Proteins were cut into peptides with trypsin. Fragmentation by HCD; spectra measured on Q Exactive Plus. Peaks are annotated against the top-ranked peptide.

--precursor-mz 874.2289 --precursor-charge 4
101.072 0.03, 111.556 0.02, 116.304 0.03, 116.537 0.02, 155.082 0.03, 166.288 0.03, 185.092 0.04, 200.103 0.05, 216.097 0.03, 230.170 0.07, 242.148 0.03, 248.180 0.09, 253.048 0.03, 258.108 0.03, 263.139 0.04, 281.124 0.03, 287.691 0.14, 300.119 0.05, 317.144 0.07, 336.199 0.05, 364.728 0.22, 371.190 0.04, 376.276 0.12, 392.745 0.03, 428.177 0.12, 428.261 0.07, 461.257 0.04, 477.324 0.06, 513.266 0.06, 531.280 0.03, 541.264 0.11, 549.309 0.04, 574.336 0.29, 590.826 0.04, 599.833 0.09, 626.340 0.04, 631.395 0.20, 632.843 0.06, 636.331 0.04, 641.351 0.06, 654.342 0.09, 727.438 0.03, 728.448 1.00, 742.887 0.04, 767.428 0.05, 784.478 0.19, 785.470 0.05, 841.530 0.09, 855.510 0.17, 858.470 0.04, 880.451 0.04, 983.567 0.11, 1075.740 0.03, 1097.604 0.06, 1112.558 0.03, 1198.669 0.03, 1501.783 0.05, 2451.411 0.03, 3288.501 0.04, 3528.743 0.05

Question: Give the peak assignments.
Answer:
- immonium Q, 101.072
- int PG, 155.082
- int PS, 185.092
- int AQ, 200.103
- int NT, 216.097
- cleaved tag, 230.170
- int LQ, 242.148
- int QE, 258.108
- y3^2+, 287.691
- int PSD, 300.119
- int NTT, 317.144
- y5^2+, 364.728
- int QEL, 371.190
- y1, 376.276
- int QPSD, 428.177
- b3, 461.257
- y2, 477.324
- int PSDQL, 541.264
- b4, 574.336
- y4, 631.395
- int PSDQLL, 654.342
- y5, 728.448
- b6, 784.478
- y6, 841.530
- b7, 855.510
- b8, 983.567
- b9, 1097.604
- b10, 1198.669
- b13, 1501.783

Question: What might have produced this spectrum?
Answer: [TMT6plex]-GSSLPLAQNTTMAQELQPSDQLLLPGPTK[TMT6plex] (99%)

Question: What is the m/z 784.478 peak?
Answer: m/z 784.478 is b6: the first 6 residues (GSSLPL), charge 1+.